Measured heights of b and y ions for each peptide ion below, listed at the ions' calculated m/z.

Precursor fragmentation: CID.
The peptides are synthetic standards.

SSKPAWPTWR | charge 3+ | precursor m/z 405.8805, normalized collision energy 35
152.087 1 b3++
175.071 12 b2+
175.119 12 y1+
181.103 1 y2++
231.627 1 y3++
280.153 65 y4++
303.166 2 b3+
329.171 100 b6++
361.198 7 y2+
373.193 6 y5++
377.698 17 b7++
400.219 81 b4+
428.222 4 b8++
457.238 1 y7++
462.246 10 y3+
471.256 12 b5+
521.261 6 b9++
521.285 6 y8++
559.299 40 y4+
564.801 3 y9++
657.336 38 b6+
754.388 1 b7+
816.415 1 y6+

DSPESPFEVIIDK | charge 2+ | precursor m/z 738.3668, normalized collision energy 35
262.140 1 y2+
300.119 1 b3+
375.224 2 y3+
429.162 2 b4+
432.247 1 y7++
488.308 4 y4+
516.194 4 b5+
524.290 1 y9++
587.376 2 y5+
613.246 1 b6+
637.337 100 y11++
680.853 2 y12++
716.419 3 y6+
760.315 1 b7+
863.487 1 y7+
889.357 2 b8+
960.540 17 y8+
988.426 2 b9+
1047.572 8 y9+
1101.510 3 b10+
1176.615 1 y10+
1214.594 2 b11+
1273.667 1 y11+
1329.621 1 b12+
1360.699 1 y12+

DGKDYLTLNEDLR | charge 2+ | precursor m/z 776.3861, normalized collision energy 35
288.203 51 y2+
301.151 5 b3+
380.203 1 y6++
397.190 1 b7++
403.230 5 y3+
416.178 22 b4+
430.727 1 y7++
487.269 1 y8++
532.273 9 y4+
568.801 1 y9++
575.275 1 b10++
579.241 19 b5+
626.314 1 y10++
646.315 37 y5+
689.330 1 b12++
690.362 22 y11++
692.325 40 b6+
718.873 98 y12++
759.400 40 y6+
793.373 8 b7+
860.447 100 y7+
906.457 16 b8+
973.531 60 y8+
1020.500 4 b9+
1136.595 52 y9+
1149.542 12 b10+
1251.622 43 y10+
1264.569 64 b11+
1377.653 3 b12+
1379.717 1 y11+

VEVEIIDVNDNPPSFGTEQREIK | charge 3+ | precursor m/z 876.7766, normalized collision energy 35
260.197 1 y2+
273.174 1 y4++
328.187 4 b3+
337.203 1 y5++
389.239 1 y3+
452.248 1 y7++
457.229 5 b4+
480.759 2 y8++
545.341 1 y4+
554.293 3 y9++
570.313 17 b5+
646.336 4 y11++
673.399 1 y5+
683.397 14 b6+
694.862 35 y12++
751.884 20 y13++
798.424 8 b7+
802.442 4 y6+
809.397 13 y14++
866.418 40 y15++
897.493 5 b8+
903.489 1 y7+
915.953 27 y16++
960.511 1 y8+
973.466 86 y17++
1011.536 1 b9+
1030.008 100 y18++
1086.550 37 y19++
1107.579 1 y9+
1120.545 2 b20++
1126.563 2 b10+
1151.072 45 y20++
1185.066 1 b21++
1194.611 1 y10+
1200.606 54 y21++
1240.606 7 b11+
1241.608 5 b22++
1265.127 6 y22++
1291.664 1 y11+
1337.658 1 b12+
1502.760 1 y13+
1521.743 1 b14+
1668.812 1 b15+
1725.833 1 b16+
1826.881 1 b17+
1955.923 1 b18+

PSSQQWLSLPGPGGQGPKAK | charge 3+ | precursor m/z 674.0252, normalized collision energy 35
218.150 1 y2+
272.124 1 b3+
343.203 1 y7++
346.245 1 y3+
400.183 3 b4+
420.240 13 y9++
443.298 2 y4+
448.751 14 y10++
497.277 100 y11++
500.319 4 y5+
528.241 5 b5+
553.819 9 y12++
597.336 10 y13++
628.378 1 y6+
653.878 12 y14++
685.399 2 y7+
714.321 8 b6+
742.421 3 y8+
746.917 16 y15++
810.946 6 y16++
827.405 7 b7+
839.473 10 y9+
874.976 2 y17++
896.495 31 y10+
914.437 10 b8+
918.492 26 y18++
962.008 17 y19++
993.548 49 y11+
1027.521 14 b9+
1106.632 1 y12+
1124.573 1 b10+
1181.595 2 b11+
1193.664 2 y13+
1306.748 1 y14+
1335.669 1 b13+
1492.827 1 y15+

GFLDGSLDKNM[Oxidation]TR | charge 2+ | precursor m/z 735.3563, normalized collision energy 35
276.167 3 y2+
318.181 4 b3+
390.687 2 y6++
423.202 4 y3+
433.208 7 b4+
447.229 3 y7++
467.237 1 b9++
490.230 1 b5+
490.745 2 y8++
519.256 100 y9++
524.259 1 b10++
537.245 20 y4+
576.769 28 y10++
577.262 28 b6+
633.311 36 y11++
648.300 1 b12++
665.340 46 y5+
690.346 7 b7+
706.846 7 y12++
780.367 29 y6+
805.373 13 b8+
893.451 20 y7+
933.468 4 b9+
980.483 10 y8+
1037.504 27 y9+
1047.510 3 b10+
1152.531 19 y10+
1194.546 2 b11+
1265.615 3 y11+
1295.594 2 b12+

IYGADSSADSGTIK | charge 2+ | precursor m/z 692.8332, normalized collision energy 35
260.197 1 y2+
277.155 15 b2+
334.176 11 b3+
346.185 1 y7++
361.245 2 y3+
405.213 6 b4+
418.266 3 y4+
433.217 1 y9++
490.730 1 y10++
505.298 17 y5+
520.240 13 b5+
526.249 1 y11++
554.759 4 y12++
607.272 3 b6+
620.325 11 y6+
636.291 34 y13++
765.341 3 b8+
778.394 21 y8+
865.426 33 y9+
880.368 7 b9+
967.400 1 b10+
980.453 44 y10+
1024.422 1 b11+
1051.490 10 y11+
1108.512 100 y12+
1125.469 2 b12+
1238.554 2 b13+
1271.575 4 y13+

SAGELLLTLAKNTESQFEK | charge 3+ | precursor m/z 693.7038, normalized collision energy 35
212.116 1 y3++
216.098 1 b3+
276.145 1 y4++
276.155 1 y2+
319.661 1 y5++
345.140 3 b4+
384.182 1 y6++
423.224 2 y3+
434.706 1 y7++
458.225 4 b5+
491.727 1 y8++
549.332 3 b11++
551.282 3 y4+
571.309 7 b6+
591.293 9 y10++
606.353 3 b12++
638.314 12 y5+
647.836 6 y11++
656.877 5 b13++
684.393 4 b7+
698.359 1 y12++
721.398 3 b14++
754.901 23 y13++
764.914 1 b15++
767.357 7 y6+
785.440 2 b8+
811.443 14 y14++
828.944 1 b16++
867.985 34 y15++
868.405 34 y7+
898.524 2 b9+
902.478 2 b17++
932.507 7 y16++
961.017 100 y17++
966.999 2 b18++
969.562 4 b10+
982.448 8 y8+
996.536 2 y18++
1097.656 1 b11+
1110.543 1 y9+
1181.580 1 y10+
1211.699 1 b12+
1294.664 1 y11+
1312.747 1 b13+
1395.711 1 y12+
1441.790 1 b14+